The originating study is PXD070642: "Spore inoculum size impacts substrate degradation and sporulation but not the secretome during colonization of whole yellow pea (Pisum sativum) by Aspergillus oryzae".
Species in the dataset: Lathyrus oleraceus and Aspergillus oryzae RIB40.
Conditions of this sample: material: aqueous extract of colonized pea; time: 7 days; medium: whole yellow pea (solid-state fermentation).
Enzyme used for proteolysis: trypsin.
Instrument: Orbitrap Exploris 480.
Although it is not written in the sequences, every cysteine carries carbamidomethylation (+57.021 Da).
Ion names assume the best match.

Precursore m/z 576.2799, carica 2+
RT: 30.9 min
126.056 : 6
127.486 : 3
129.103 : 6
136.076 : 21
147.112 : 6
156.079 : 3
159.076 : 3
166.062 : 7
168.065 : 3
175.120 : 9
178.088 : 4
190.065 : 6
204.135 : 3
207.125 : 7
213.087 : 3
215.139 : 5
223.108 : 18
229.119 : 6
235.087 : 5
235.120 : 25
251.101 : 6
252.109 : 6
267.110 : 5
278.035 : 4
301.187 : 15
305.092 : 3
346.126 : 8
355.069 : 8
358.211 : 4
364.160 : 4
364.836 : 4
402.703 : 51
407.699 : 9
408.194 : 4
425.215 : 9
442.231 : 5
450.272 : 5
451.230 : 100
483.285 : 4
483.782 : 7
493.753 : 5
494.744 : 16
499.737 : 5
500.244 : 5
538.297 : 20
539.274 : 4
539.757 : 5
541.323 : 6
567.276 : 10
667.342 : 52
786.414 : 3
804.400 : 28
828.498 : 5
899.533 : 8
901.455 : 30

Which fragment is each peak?
136.08: immonium Y
175.12: y(1)
207.13: internal PH-CO
223.11: a(2)
235.12: internal PH
251.10: b(2)
267.11: internal HE
364.16: internal PHE
402.70: y(6) 2+
408.19: y(3)-NH3
425.22: y(3)
442.23: y(7)-H2O 2+
451.23: y(7) 2+
494.74: y(8) 2+
538.30: y(4)
567.28: prec-H2O 2+
667.34: y(5)
804.40: y(6)
901.46: y(7)

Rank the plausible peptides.
YSPHEIYSR
Confidence in the match: 0.99

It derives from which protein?
Beta-hexosaminidase (AO090005000639, Q2URY6, Aspergillus oryzae), residues 241 to 249.